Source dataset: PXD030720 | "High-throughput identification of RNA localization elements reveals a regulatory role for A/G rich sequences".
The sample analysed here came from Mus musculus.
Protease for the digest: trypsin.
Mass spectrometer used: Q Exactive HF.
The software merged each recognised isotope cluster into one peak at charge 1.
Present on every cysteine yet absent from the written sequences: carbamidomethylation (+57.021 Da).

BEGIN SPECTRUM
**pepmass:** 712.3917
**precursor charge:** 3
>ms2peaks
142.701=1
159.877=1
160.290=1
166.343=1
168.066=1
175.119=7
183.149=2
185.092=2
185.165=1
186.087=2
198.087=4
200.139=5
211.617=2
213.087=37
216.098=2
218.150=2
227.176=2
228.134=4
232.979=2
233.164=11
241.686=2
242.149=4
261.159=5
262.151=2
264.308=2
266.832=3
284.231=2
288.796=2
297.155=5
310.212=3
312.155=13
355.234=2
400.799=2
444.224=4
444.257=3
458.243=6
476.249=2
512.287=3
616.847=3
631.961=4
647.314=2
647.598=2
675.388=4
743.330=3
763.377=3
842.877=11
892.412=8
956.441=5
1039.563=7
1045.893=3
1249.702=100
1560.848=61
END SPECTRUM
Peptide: IFNTVPDVPLTNAQLHLSR
Posterior probability: 90%
Modified residues: none; Precursor mass error: -0.1 ppm; Bonds covered: 7 of 18; Protein match: Rho GTPase-activating protein 26 (Arhgap26, Q6ZQ82); Residues: 567-585; Species: Mus musculus
Fragment ions: 175.119 -> y1 +R, 262.151 -> y2 +S, 1039.563 -> y9, 1249.702 -> y11 +PL, 1560.848 -> y14 +PDV, 261.159 -> b2 +IF, 476.249 -> b4 +NT, 458.243 -> b4-H2O, 233.164 -> a2, 185.092 -> internal-PD-CO, 186.087 -> internal-NA, 198.087 -> internal-NT-H2O, 213.087 -> internal-PD, 216.098 -> internal-NT, 242.149 -> internal-QL, 310.212 -> internal-VPL, 312.155 -> internal-VPD